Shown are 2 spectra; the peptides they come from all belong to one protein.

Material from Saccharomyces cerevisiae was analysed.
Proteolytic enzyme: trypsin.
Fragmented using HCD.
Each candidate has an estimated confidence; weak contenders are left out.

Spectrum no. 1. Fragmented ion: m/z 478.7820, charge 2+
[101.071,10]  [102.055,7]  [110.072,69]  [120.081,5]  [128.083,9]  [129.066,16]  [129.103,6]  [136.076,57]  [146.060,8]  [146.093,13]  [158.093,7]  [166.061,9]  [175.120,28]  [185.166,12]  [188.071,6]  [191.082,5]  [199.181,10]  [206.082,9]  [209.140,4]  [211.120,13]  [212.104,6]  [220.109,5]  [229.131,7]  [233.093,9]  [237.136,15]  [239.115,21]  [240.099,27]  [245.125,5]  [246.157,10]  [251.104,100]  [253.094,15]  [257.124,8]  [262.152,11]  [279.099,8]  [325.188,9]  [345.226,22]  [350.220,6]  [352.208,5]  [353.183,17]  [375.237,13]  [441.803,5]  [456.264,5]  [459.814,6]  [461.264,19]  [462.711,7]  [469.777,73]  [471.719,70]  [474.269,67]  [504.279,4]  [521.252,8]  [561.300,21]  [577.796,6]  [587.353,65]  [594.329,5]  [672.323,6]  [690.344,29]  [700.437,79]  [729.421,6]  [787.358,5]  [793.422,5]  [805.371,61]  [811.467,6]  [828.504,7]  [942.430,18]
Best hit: QQLIEVAR
Match confidence: confident
Fragment assignments: 175.12: y1, 246.16: y2, 345.23: y3, 474.27: y4, 587.35: y5, 700.44: y6, 828.50: y7, 257.12: b2, 158.09: y1-NH3, 811.47: y7-NH3, 239.12: b2-H2O, 240.10: b2-NH3, 353.18: b3-NH3, 594.33: b5-H2O, 101.07: a1, 229.13: a2, 469.78: precursor-H2O++, 102.06: E immonium
Another precursor seems to contribute: DYLVHDEGEISR (3+), giving 262.15: y2, 279.10: b2, 375.24: y3, 504.28: y4, 561.30: y5, 690.34: y6, 805.37: y7, 942.43: y8

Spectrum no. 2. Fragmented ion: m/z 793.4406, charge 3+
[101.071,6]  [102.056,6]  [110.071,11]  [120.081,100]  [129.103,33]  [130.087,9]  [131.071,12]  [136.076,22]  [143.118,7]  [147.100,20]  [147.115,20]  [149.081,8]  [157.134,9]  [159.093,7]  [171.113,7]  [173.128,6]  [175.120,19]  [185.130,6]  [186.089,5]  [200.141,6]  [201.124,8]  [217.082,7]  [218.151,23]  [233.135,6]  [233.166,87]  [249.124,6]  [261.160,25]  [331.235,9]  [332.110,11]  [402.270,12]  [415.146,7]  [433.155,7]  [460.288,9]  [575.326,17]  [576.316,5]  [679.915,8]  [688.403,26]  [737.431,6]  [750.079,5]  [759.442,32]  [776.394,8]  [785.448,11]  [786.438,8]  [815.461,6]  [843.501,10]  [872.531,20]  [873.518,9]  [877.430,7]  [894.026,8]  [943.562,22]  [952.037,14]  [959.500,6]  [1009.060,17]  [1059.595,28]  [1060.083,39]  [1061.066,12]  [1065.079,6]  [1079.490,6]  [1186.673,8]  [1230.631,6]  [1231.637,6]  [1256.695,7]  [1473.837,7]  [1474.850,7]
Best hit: LFTDDTVLDNVTRPYLIALAK
Match confidence: confident
Fragment assignments: 147.12: y1, 218.15: y2, 331.24: y3, 402.27: y4, 679.92: y12++, 1473.84: y13, 737.43: y13++, 843.50: y15++, 894.03: y16++, 1009.06: y18++, 1059.60: y19++, 261.16: b2, 129.10: y1-H2O, 130.09: y1-NH3, 200.14: y2-H2O, 201.12: y2-NH3, 785.45: y14-NH3++, 233.17: a2, 157.13: int. IA-CO, 185.13: int. IA, 217.08: int. TD, 249.12: int. FT, 332.11: int. TDD, 120.08: F immonium, 136.08: Y immonium, 1474.85: y13 isotope

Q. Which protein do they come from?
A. LETM1 domain-containing protein YLH47, mitochondrial (YLH47, Q06493).

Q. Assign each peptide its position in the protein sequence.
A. QQLIEVAR (229-236), LFTDDTVLDNVTRPYLIALAK (237-257).

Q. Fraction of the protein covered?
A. 29 of 454 residues; coverage 6%.